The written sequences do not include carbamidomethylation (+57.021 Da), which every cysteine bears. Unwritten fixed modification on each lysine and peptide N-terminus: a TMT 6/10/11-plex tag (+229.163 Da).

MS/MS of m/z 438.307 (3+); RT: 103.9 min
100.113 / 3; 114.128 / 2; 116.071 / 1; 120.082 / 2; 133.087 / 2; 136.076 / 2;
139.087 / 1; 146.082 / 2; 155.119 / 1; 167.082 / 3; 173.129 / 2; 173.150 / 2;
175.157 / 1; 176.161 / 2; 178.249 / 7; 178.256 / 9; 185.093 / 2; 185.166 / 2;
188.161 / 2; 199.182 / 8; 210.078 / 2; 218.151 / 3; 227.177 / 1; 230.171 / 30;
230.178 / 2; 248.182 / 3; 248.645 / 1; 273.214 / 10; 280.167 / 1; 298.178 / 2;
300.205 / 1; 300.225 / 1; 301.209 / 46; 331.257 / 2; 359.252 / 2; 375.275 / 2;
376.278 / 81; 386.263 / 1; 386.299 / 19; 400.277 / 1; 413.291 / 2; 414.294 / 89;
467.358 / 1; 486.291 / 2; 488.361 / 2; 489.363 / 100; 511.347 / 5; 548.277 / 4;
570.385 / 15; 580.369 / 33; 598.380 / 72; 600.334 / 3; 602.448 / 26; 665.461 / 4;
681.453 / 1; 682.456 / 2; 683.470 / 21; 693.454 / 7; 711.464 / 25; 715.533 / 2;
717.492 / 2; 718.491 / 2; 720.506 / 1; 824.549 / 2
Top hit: AIPSIILK, confident, 99%
Modifications: only the fixed ones | Theoretical neutral mass: 1311.8896 Da | Bond coverage: 7 of 7 | Protein match: Putative cell wall binding repeat 2-containing protein (Dhaf_4506, B8FWK9) | Residues: 64-71 | Organism: Desulfitobacterium hafniense | Neutral mass: 1311.899 Da | Order taken from the database: none
Interpreted peaks:
489.363	y2
414.294	b2
376.278	y1
598.380	b4
301.209	b1
580.369	b4-H2O
230.171	whole tag
602.448	y3
711.464	b5
683.470	a5
386.299	a2
570.385	a4
273.214	a1
199.182	int(II-CO)
693.454	b5-H2O
511.347	b3
167.082	int(PS-H2O)
824.549	b6
359.252	y1-NH3
185.093	int(PS)
715.533	y4
298.178	int(IPS)
280.167	int(IPS-H2O)
227.177	int(II)

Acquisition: The sample under study is from Desulfitobacterium hafniense DCB-2. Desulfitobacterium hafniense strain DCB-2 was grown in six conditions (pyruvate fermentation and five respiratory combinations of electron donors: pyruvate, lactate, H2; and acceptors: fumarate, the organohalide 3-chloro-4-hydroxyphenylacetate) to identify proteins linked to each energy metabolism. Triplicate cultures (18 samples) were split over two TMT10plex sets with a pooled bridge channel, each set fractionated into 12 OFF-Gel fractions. Sample conditions: strain: DCB-2; material: cells; extract: OFF-Gel peptide fraction; fraction: 12. Proteolytic enzyme: trypsin. Peptides were fragmented with HCD and the spectra were recorded on Orbitrap Fusion Lumos.